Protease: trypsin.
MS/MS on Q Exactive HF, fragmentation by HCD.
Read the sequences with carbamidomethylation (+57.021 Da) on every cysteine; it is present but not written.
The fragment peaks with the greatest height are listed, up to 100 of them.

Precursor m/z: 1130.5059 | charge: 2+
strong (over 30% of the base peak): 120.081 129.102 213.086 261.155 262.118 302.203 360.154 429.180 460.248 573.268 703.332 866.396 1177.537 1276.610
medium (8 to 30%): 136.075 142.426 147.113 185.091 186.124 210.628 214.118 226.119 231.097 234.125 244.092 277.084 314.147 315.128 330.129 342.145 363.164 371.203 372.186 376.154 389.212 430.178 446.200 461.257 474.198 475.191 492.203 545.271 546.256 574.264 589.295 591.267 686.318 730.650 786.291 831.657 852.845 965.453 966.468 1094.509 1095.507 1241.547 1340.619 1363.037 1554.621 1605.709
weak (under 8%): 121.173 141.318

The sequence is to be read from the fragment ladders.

With m/z 1130.5059 and charge 2+, the precursor has a neutral mass of 2258.997 Da.

With water plus a proton (19.018) as the starting point, the y ladder from the C-terminus reads:
y1 147.113: +128.095 = K
y2 261.155: +114.042 = N
y3 389.212: +128.057 = Q
y4 460.248: +71.036 = A
y5 589.295: +129.047 = E
y6 703.332: +114.037 = N
y7 866.396: +163.064 = Y
y8 965.453: +99.057 = V
y9 1094.509: +129.056 = E
y10 1241.547: +147.038 = M(+15.99)
y11 1340.619: +99.072 = V
Gap from the last y ion to MH+: 919.39 = an unresolved gap

b ions, from the N-terminus, starting at a proton (1.007):
b2 231.097: +230.090 = possibly E + T, or M + V (order not shown)
b4 492.203: +261.106 = possibly F + N (order not shown)
b5 591.267: +99.064 = V

Given the precursor mass, the b ion at 591.267 and the y ion at 1340.619 break bonds that are 329.13 apart: an unresolved gap

Combined: <230.090><261.106>V<329.13>VM(+15.99)EVYNEAQNK. These steps give only the mass of each gap.

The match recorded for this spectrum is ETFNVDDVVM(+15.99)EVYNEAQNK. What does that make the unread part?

230.090 = ET (calculated 230.090)
261.106 = FN (calculated 261.111)
329.13 = DDV (calculated 329.122)
Total: 2259.000 Da calculated, 2258.997 Da from the precursor.

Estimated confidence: 0.99
Peak labels: 120.081 = imm F | 262.118 = internal FN | 866.396 = y7 | 460.248 = y4 | 703.332 = y6 | 261.155 = y2 | 573.268 = b5-H2O | 360.154 = b3-H2O | 213.086 = b2-H2O | 1276.610 = y11-CH4SO | 129.102 = y1-H2O | 1177.537 = y10-CH4SO | 376.154 = internal VM(+15.99)E | 372.186 = y3-NH3 | 589.295 = y5 | 186.124 = internal NV-CO | 474.198 = b4-H2O | 965.453 = y8 | 1241.547 = y10 | 231.097 = b2 | 1340.619 = y11 | 214.118 = internal NV | 136.075 = imm Y | 371.203 = y3-H2O | 475.191 = b4-NH3 | 492.203 = b4 | 591.267 = b5 | 314.147 = internal AQN | 315.128 = internal NEA | 1095.507 = y9 M+1 | 1094.509 = y9 | 363.164 = internal TFN | 389.212 = y3 | 330.129 = internal VDD | 244.092 = internal NE | 686.318 = y6-NH3 | 147.113 = y1 | 277.084 = internal M(+15.99)E